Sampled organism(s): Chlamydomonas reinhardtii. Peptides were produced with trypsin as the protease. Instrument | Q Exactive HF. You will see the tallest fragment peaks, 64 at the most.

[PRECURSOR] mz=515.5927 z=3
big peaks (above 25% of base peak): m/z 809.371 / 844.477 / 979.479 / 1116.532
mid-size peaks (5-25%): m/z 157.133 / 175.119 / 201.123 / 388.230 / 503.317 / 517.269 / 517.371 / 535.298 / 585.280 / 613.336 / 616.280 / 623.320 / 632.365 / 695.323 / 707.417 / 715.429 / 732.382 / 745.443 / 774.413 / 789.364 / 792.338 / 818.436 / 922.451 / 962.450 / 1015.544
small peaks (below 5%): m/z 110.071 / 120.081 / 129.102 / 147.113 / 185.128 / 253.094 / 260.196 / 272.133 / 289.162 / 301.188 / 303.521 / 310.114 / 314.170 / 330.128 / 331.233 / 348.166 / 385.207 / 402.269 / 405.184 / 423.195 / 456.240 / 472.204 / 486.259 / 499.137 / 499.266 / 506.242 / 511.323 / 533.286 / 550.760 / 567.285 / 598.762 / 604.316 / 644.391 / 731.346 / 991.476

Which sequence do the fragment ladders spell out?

Precursor neutral mass is 1543.756 Da (m/z 515.5927, charge state 3+).

y series, C-terminal end first, starting from the mass of water plus a proton (19.018):
y1 175.119: +156.101 = R
y2 289.162: +114.043 = N
y3 388.230: +99.068 = V
y4 535.298: +147.068 = F
y5 695.323: +160.025 = C(+57.02)
y6 809.371: +114.048 = N
y7 922.451: +113.080 = L/I
y8 979.479: +57.028 = G
y9 1116.532: +137.053 = H
From the last y ion up to MH+: 428.23 = a gap of unknown composition

The b series goes from the N-terminus, and its starting value is a proton (1.007):
b2 201.123: +200.116 = a gap that fits L/I + S, or T + V (order open)
b? 623.320: +422.197 = a gap of unknown composition

Joining the ladders at b 201.123 and y 1116.532: 228.12 = a gap that fits D + L/I, or E + V (order open)

Together the steps give [200.116][228.12]HGLNC(cam)FVNR, with each open stretch written as its mass. L stands for leucine or isoleucine, which have the same mass.

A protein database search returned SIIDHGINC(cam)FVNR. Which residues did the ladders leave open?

- SI: calculated 200.116, observed 200.116
- ID: calculated 228.111, observed 228.12
Its calculated mass is 1543.757 Da, and the precursor gives 1543.756.

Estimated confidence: 99%
Marked peaks:
175.119  y1
289.162  y2
388.230  y3
535.298  y4
695.323  y5
348.166  y5^2
809.371  y6
405.184  y6^2
922.451  y7
979.479  y8
1116.532  y9
616.280  y10^2
201.123  b2
623.320  b6
272.133  y2-NH3
792.338  y6-NH3
962.450  y8-NH3
253.094  internal DH
310.114  internal DHG
423.195  internal IDHG
110.071  imm H
120.081  imm F